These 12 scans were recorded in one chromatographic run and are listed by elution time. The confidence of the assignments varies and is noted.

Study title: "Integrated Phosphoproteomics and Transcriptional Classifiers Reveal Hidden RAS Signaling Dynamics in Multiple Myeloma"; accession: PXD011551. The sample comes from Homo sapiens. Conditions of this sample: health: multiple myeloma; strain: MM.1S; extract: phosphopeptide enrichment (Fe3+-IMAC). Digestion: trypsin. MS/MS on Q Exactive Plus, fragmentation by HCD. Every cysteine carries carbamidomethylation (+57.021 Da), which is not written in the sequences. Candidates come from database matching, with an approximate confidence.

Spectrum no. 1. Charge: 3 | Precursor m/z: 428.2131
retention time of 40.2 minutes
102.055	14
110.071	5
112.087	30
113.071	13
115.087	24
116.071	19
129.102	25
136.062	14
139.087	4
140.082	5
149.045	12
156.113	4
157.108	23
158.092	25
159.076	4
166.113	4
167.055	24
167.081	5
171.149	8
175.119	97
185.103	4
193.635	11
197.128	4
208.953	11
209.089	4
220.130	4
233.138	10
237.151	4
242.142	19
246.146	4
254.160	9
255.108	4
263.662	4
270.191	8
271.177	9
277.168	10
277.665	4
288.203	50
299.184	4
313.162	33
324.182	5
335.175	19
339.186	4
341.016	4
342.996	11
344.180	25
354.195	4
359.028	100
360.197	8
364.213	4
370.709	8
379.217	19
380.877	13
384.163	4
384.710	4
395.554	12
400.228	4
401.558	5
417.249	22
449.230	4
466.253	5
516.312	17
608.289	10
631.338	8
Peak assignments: 175.119 (y1), 288.203 (y2), 112.087 (Imm-R-NH3), 158.092 (y1-NH3), 157.108 (b2 2+), 417.249 (y3), 335.175 (b6-H3PO4 2+), 242.142 (b4-H3PO4 2+), 516.312 (y4), 102.055 (Imm-E), 395.554 (precursor-H3PO4 3+), 271.177 (y2-NH3), 270.191 (y2-H2O), 631.338 (y5), 449.230 (b8-H3PO4 2+), 384.710 (b7-H3PO4 2+), 384.163 (b6 2+), 277.665 (b5-H3PO4 2+)
Assignment: RRTS[Phospho]ADVEIR (moderate, 65%) or RRT[Phospho]SADVEIR (very low, 30%)
The site of the modification is ambiguous.
From protein: Helicase SRCAP (SRCAP, Q6ZRS2)
Position in protein: 2722-2731
Protein's organism: Homo sapiens
Neutral mass: 1281.617 Da

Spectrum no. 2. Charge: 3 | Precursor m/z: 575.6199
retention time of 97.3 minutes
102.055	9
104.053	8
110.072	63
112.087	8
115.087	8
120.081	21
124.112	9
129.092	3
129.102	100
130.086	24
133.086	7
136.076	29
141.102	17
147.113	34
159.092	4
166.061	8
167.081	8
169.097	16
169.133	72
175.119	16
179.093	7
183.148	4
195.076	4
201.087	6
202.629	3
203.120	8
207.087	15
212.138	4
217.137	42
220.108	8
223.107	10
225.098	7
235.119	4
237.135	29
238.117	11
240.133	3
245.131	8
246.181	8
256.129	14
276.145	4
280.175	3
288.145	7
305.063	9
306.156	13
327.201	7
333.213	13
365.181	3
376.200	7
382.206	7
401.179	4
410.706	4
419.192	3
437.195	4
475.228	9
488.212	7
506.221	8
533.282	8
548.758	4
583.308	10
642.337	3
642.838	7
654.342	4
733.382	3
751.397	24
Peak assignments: 129.102 (y1-H2O), 110.072 (Imm-H), 217.137 (a2), 147.113 (y1), 136.076 (Imm-Y), 130.086 (y1-NH3), 751.397 (y7), 256.129 (internal PAS), 333.213 (y3), 238.117 (internal PAS-H2O), 583.308 (y5), 104.053 (Imm-M), 246.181 (y2), 245.131 (b2), 506.221 (internal PASYS), 327.201 (internal PTK), 376.200 (y7 2+), 654.342 (y6), 642.337 (y12-H3PO4 2+), 419.192 (internal PASY), 733.382 (y7-H2O)
Assignment: IMVHS[Phospho]PTKPASYSVK (high, 85%) or IMVHSPT[Phospho]KPASYSVK (very low, 10%)
The site of the modification is ambiguous.
Theoretical neutral mass: 1723.8368 Da
From protein: Deubiquitinase MYSM1 (MYSM1, Q5VVJ2)
Position in protein: 106-120
Protein's organism: Homo sapiens
Neutral mass: 1723.838 Da

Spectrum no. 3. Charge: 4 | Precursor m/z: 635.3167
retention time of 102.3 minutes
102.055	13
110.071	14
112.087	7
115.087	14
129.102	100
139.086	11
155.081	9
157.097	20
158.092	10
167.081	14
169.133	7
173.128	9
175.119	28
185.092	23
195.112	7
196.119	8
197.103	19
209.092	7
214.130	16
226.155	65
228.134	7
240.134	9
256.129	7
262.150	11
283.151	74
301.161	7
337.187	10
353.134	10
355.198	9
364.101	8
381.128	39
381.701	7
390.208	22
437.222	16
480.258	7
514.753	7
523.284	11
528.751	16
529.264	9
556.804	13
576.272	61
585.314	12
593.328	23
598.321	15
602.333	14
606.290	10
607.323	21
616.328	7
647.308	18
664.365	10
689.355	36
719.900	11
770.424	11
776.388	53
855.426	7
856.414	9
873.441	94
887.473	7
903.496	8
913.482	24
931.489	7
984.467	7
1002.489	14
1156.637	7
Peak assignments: 873.441 (y8), 283.151 (b3-H3PO4), 226.155 (internal PK), 576.272 (y5), 776.388 (y7), 381.128 (b3), 689.355 (y6), 175.119 (y1), 185.092 (internal PS), 390.208 (y3), 607.323 (b12-H3PO4 2+), 157.097 (internal PS-CO), 197.103 (b2-NH3), 647.308 (b12-H2O 2+), 214.130 (b2), 528.751 (b9 2+), 437.222 (y8 2+), 1002.489 (y9), 167.081 (internal PS-H2O), 556.804 (b11-H3PO4 2+), 102.055 (Imm-E), 719.900 (b14-H3PO4 2+), 262.150 (y2), 337.187 (internal PKE-H2O), 353.134 (a3), 158.092 (y1-NH3), 856.414 (y8-NH3), 155.081 (internal PG), 355.198 (internal PKE), 196.119 (b2-H2O), 364.101 (b3-NH3), 984.467 (y9-H2O), 480.258 (internal PPER), 195.112 (internal PP), 855.426 (y8-H2O), 112.087 (Imm-R-NH3), 381.701 (b7-H3PO4 2+), 256.129 (internal PGT)
Assignment: GRS[Phospho]PPERPVPGTPKEPSLGEQSR (very high, 99%)
Theoretical neutral mass: 2537.2388 Da
From protein: Microtubule cross-linking factor 1 (MTCL1, Q9Y4B5)
Position in protein: 304-326
Protein's organism: Homo sapiens
Neutral mass: 2537.238 Da

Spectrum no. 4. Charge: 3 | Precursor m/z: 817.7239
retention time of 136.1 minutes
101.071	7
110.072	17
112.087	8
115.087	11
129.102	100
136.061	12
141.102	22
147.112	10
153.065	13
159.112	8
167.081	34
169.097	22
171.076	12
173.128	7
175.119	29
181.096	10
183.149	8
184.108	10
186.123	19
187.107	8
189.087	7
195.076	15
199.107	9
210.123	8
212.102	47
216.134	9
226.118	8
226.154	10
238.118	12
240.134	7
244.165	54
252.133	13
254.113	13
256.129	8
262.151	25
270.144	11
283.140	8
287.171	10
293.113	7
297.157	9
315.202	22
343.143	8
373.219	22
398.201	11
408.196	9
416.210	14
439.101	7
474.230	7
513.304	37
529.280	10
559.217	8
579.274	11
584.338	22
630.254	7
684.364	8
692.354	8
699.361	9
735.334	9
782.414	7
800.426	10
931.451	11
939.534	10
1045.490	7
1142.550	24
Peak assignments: 129.102 (y1-H2O), 244.165 (y2), 513.304 (y5), 1142.550 (y11), 584.338 (y6), 315.202 (b3), 169.097 (b2-H2O), 252.133 (internal APT-H2O), 238.118 (internal PAS-H2O), 270.144 (internal APT), 931.451 (y9), 147.112 (y1), 226.154 (y2-H2O), 699.361 (y7), 559.217 (internal PNMTD), 187.107 (b2), 343.143 (internal PNM), 256.129 (internal PAS), 159.112 (a2), 1045.490 (y10), 630.254 (internal PNMTDA)
Assignment: VSKSPS[Phospho]PASTSTVPNMTDAPTAPK (very low, 30%) or VSKS[Phospho]PSPASTSTVPNMTDAPTAPK (very low, 25%) or VSKSPSPASTST[Phospho]VPNMTDAPTAPK (very low, 10%) or VSKSPSPASTS[Phospho]TVPNMTDAPTAPK (very low, 5%)
The site of the modification is ambiguous.
Neutral mass: 2450.150 Da

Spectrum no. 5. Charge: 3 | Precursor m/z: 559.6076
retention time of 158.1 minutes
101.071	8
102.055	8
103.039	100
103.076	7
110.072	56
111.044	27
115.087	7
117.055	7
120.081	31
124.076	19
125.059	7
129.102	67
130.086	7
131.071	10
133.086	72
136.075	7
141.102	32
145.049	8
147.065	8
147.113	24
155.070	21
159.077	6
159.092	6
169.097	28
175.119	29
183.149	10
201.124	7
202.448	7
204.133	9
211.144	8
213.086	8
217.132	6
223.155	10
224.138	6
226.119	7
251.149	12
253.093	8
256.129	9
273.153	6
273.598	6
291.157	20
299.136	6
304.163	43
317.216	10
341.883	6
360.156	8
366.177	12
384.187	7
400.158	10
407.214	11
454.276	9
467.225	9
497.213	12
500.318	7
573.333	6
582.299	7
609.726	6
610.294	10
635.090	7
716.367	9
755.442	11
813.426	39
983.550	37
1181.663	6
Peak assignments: 129.102 (y1-H2O), 110.072 (Imm-H), 813.426 (y7), 120.081 (Imm-F), 147.113 (y1), 497.213 (internal PFDH), 366.177 (internal DHL), 407.214 (y7 2+), 317.216 (y3), 183.149 (a2), 400.158 (internal FDH), 610.294 (internal PFDHL), 204.133 (y2), 716.367 (y6), 454.276 (y4), 101.071 (Imm-Q), 211.144 (b2), 360.156 (internal PFD), 130.086 (y1-NH3)
Assignment: IPAS[Phospho]QTSVPFDHLGK (low, 40%) or IPASQT[Phospho]SVPFDHLGK (very low, 30%) or IPASQTS[Phospho]VPFDHLGK (very low, 25%)
The site of the modification is ambiguous.
From protein: Casein kinase I isoform epsilon (CSNK1E, P49674)
Position in protein: 402-416
Protein's organism: Homo sapiens
Neutral mass: 1675.801 Da

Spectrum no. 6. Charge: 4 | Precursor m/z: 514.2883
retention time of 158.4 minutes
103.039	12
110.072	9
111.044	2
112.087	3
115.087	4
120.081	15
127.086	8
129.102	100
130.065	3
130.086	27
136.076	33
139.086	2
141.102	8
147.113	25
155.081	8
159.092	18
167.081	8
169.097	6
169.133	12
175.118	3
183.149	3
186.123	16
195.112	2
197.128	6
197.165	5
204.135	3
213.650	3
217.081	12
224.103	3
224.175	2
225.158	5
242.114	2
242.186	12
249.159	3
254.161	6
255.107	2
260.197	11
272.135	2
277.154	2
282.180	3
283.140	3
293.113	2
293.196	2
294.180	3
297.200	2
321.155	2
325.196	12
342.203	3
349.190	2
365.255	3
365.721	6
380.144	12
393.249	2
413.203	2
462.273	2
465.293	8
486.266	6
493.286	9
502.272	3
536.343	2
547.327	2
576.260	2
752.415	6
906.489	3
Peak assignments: 129.102 (y1-H2O), 136.076 (Imm-Y), 130.086 (y1-NH3), 147.113 (y1), 380.144 (internal SEY), 242.186 (b2), 260.197 (y2), 752.415 (y6), 225.158 (b2-NH3), 224.175 (b2-H2O), 536.343 (y4), 413.203 (internal PVSE)
Assignment: KLS[Phospho]VLGKDGKPVSEYIIK (moderate, 80%) or KLSVLGKDGKPVS[Phospho]EYIIK (very low, 5%)
The site of the modification is ambiguous.
From protein: Biorientation of chromosomes in cell division protein 1-like 1 (BOD1L1, Q8NFC6)
Position in protein: 798-815
Protein's organism: Homo sapiens
Neutral mass: 2053.124 Da

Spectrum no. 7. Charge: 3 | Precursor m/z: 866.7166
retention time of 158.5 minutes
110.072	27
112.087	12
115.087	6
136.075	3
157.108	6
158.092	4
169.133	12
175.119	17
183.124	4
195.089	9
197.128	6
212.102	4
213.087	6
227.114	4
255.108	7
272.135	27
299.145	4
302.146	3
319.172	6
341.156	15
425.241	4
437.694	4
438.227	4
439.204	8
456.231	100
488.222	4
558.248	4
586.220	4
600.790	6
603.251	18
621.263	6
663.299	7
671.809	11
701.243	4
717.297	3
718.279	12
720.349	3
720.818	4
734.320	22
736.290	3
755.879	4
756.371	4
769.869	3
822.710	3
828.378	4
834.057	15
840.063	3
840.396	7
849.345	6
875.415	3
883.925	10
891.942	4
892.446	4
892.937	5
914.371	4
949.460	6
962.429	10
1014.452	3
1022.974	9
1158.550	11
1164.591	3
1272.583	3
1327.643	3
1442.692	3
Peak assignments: 456.231 (y4), 110.072 (Imm-H), 272.135 (b2), 734.320 (y6), 603.251 (b5-H3PO4), 175.119 (y1), 834.057 (precursor-H3PO4 3+), 341.156 (b3-H3PO4), 169.133 (internal PV-CO), 112.087 (Imm-R-NH3), 718.279 (b6-H3PO4), 671.809 (b12-H3PO4 2+), 1158.550 (y10), 883.925 (b16-H3PO4 2+), 962.429 (y8), 195.089 (internal HG), 1022.974 (b18-H3PO4 2+), 439.204 (y4-NH3), 255.108 (b2-NH3), 157.108 (y1-H2O), 319.172 (y3), 197.128 (internal PV), 849.345 (y7), 949.460 (y17 2+), 892.446 (y16 2+ isotope), 212.102 (internal NP), 558.248 (b10-H3PO4 2+), 488.222 (b4-H3PO4), 158.092 (y1-NH3), 437.694 (b7-H3PO4 2+), 425.241 (internal PVLD), 891.942 (y16 2+), 769.869 (b14-H3PO4 2+), 136.075 (Imm-Y), 717.297 (y6-NH3), 1272.583 (y11), 302.146 (y3-NH3), 1014.452 (b17 2+)
Assignment: RDS[Phospho]FDDRGPSLNPVLDYDHGSR (very high, 99%)
Theoretical neutral mass: 2597.1296 Da
From protein: Matrin-3 (MATR3, P43243)
Position in protein: 186-207
Protein's organism: Homo sapiens
Neutral mass: 2597.128 Da

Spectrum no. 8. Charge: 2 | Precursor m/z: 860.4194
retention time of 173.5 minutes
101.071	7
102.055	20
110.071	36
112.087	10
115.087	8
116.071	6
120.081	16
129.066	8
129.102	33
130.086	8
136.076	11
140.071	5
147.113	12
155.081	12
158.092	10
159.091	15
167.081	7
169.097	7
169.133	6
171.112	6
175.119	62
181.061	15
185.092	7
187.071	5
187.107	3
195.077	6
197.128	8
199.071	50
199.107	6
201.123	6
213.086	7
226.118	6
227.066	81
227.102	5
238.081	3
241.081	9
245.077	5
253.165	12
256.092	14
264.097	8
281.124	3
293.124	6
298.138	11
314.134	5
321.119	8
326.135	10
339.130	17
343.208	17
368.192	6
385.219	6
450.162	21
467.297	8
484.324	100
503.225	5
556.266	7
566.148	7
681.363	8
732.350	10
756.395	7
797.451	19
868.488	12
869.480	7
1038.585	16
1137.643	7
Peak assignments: 484.324 (y4), 175.119 (y1), 102.055 (Imm-E), 797.451 (y7), 1038.585 (y10), 868.488 (y8), 112.087 (Imm-R-NH3), 158.092 (y1-NH3), 467.297 (y4-NH3), 101.071 (a1), 213.086 (b2-NH3), 566.148 (b5-NH3), 314.134 (internal PTD)
Assignment: QTS[Phospho]GEVGLAPTDPVLR (moderate, 75%) or QT[Phospho]SGEVGLAPTDPVLR (very low, 10%)
The site of the modification is ambiguous.
From protein: E3 ubiquitin-protein ligase RNF169 (RNF169, Q8NCN4)
Position in protein: 642-657
Protein's organism: Homo sapiens
Neutral mass: 1718.824 Da

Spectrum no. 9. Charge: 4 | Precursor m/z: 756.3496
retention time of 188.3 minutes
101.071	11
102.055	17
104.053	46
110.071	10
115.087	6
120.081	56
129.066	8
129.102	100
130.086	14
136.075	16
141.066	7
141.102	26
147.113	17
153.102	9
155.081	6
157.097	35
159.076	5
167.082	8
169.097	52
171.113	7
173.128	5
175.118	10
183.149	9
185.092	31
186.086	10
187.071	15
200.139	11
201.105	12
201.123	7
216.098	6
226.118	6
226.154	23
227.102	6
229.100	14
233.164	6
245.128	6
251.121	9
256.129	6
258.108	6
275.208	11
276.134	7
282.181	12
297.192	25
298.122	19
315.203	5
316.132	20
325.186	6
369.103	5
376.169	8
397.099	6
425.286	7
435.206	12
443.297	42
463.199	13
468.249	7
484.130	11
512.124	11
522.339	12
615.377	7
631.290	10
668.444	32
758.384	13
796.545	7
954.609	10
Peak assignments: 129.102 (y1-H2O), 120.081 (Imm-F), 104.053 (Imm-M), 443.297 (y4), 157.097 (a2), 668.444 (y6), 185.092 (b2), 297.192 (internal AKP), 316.132 (b3), 298.122 (b3-H2O), 102.055 (Imm-E), 147.113 (y1), 130.086 (y1-NH3), 463.199 (b4), 522.339 (internal PKPAK), 435.206 (a4), 282.181 (internal PAL), 101.071 (Imm-Q), 275.208 (y2), 954.609 (y9), 631.290 (b6), 167.082 (b2-H2O), 376.169 (internal PMF), 425.286 (y4-H2O), 796.545 (y7), 615.377 (y11 2+), 258.108 (internal GEA)
Assignment: SPMFPALGEAS[Phospho]S[Phospho]DDDLFQSAKPKPAKK (high, 90%)
Theoretical neutral mass: 3021.3596 Da
Neutral mass: 3021.369 Da

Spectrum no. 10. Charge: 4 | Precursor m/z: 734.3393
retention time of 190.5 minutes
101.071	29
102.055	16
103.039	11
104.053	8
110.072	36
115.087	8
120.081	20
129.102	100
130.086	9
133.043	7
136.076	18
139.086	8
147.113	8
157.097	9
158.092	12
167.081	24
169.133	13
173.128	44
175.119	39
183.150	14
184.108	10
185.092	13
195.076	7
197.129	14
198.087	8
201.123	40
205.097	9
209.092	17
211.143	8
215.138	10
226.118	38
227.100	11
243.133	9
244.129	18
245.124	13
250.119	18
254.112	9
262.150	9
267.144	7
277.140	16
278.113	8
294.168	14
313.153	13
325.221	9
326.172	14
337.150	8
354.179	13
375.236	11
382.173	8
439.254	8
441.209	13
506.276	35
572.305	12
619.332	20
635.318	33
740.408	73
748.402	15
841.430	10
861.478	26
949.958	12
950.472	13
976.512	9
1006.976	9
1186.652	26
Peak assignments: 740.408 (y12 2+), 173.128 (internal LS-CO), 201.123 (internal LS), 175.119 (y1), 226.118 (b2-H2O), 110.072 (Imm-H), 506.276 (y4), 635.318 (y5), 101.071 (Imm-Q), 1186.652 (y10), 861.478 (y7), 167.081 (internal PS-H2O), 244.129 (b2), 102.055 (Imm-E), 748.402 (y6), 183.150 (internal PI-CO), 294.168 (internal HR), 326.172 (internal PID), 441.209 (b4-H3PO4), 354.179 (b3-H2O), 245.124 (y2-NH3), 185.092 (internal PS), 313.153 (b6-H3PO4 2+), 158.092 (y1-NH3), 949.958 (y16 2+), 227.100 (b2-NH3), 375.236 (y3), 841.430 (y14 2+), 215.138 (internal LE-CO), 157.097 (internal PS-CO), 976.512 (y8), 243.133 (internal LE), 262.150 (y2), 1006.976 (y17 2+), 211.143 (internal PI), 439.254 (internal PIDI), 104.053 (Imm-M), 133.043 (Imm-C(cam))
Assignment: DKQS[Phospho]PSQANGCSDHRPIDILEMLSR (high, 85%) or DKQSPS[Phospho]QANGCSDHRPIDILEMLSR (very low, 15%)
The site of the modification is ambiguous.
Theoretical neutral mass: 2933.3161 Da
From protein: mRNA-decapping enzyme 1A (DCP1A, Q9NPI6)
Position in protein: 139-163
Protein's organism: Homo sapiens
Neutral mass: 2933.328 Da

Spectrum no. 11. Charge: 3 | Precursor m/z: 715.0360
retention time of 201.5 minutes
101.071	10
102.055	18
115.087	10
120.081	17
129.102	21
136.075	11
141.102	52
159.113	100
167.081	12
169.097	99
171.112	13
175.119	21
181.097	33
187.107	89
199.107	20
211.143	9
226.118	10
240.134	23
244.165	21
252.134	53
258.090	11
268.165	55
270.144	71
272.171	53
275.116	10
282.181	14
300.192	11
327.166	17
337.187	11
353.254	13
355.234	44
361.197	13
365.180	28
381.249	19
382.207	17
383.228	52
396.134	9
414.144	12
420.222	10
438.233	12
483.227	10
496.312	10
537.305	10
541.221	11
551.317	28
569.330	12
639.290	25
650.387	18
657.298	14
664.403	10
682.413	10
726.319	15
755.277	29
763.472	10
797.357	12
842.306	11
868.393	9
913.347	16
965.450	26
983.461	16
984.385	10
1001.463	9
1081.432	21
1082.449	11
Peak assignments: 159.113 (a2), 169.097 (b2-H2O), 187.107 (b2), 270.144 (internal PTA), 268.165 (internal PAV), 252.134 (internal PTA-H2O), 383.228 (internal LPTA), 755.277 (y6), 551.317 (b6-H2O), 240.134 (internal PAA), 244.165 (y2), 1081.432 (y10), 129.102 (y1-H2O), 381.249 (internal IPAV), 327.166 (internal PAAS), 913.347 (y8), 983.461 (y10-H3PO4), 282.181 (b3-H2O), 657.298 (y6-H3PO4), 569.330 (b6), 300.192 (b3), 842.306 (y7), 541.221 (y10 2+), 664.403 (b7-H2O), 984.385 (y9), 682.413 (b7)
Assignment: SVLPTAIPAVLPAASPCSS[Phospho]PK (high, 85%) or SVLPTAIPAVLPAASPCS[Phospho]SPK (very low, 10%)
The site of the modification is ambiguous.
Theoretical neutral mass: 2142.0796 Da
From protein: Serine/threonine-protein kinase D3 (PRKD3, O94806)
Position in protein: 13-33
Protein's organism: Homo sapiens
Neutral mass: 2142.086 Da

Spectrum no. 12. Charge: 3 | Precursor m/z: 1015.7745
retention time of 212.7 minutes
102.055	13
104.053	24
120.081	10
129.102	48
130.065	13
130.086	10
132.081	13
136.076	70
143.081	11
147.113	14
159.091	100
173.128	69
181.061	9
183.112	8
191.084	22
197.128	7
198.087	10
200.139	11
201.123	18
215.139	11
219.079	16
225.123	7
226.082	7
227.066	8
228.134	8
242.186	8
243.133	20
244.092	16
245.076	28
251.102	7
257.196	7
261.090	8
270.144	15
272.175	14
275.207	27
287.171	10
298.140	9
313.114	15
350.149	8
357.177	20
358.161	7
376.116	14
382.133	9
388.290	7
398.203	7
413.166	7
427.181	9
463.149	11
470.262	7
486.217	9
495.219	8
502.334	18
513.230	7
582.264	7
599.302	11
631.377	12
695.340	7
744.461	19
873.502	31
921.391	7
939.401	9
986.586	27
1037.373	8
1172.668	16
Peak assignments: 159.091 (Imm-W), 136.076 (Imm-Y), 173.128 (a2), 129.102 (y1-H2O), 873.502 (y7), 245.076 (internal DE), 986.586 (y8), 275.207 (y2), 104.053 (Imm-M), 191.084 (internal SM-CO), 357.177 (internal LEN), 243.133 (internal EL), 744.461 (y6), 502.334 (y4), 201.123 (b2), 244.092 (internal QD), 1172.668 (y9), 219.079 (internal SM), 270.144 (b3-H3PO4), 147.113 (y1), 376.116 (internal MED), 102.055 (Imm-E), 631.377 (y5), 215.139 (internal EL-CO), 463.149 (internal SMED), 200.139 (internal NI-CO), 130.086 (y1-NH3), 486.217 (internal ELEN), 350.149 (internal YW), 242.186 (internal IK), 183.112 (b2-H2O), 1037.373 (b9-H3PO4), 228.134 (internal NI), 227.066 (internal DE-H2O), 261.090 (internal ME), 513.230 (b5-H3PO4), 470.262 (internal LENI), 388.290 (y3), 358.161 (internal LDE), 225.123 (internal EL-H2O), 257.196 (y2-H2O), 398.203 (b4-H3PO4)
Assignment: SIS[Phospho]QDS[Phospho]LDELSMEDYWIELENIKK (low, 45%) or SIS[Phospho]QDSLDELS[Phospho]MEDYWIELENIKK (very low, 20%) or S[Phospho]ISQDS[Phospho]LDELSMEDYWIELENIKK (very low, 5%) or SISQDS[Phospho]LDELS[Phospho]MEDYWIELENIKK (very low, 5%)
The site of the modification is ambiguous.
From protein: Rho GTPase-activating protein 18 (ARHGAP18, Q8N392)
Position in protein: 64-87
Protein's organism: Homo sapiens
Neutral mass: 3044.302 Da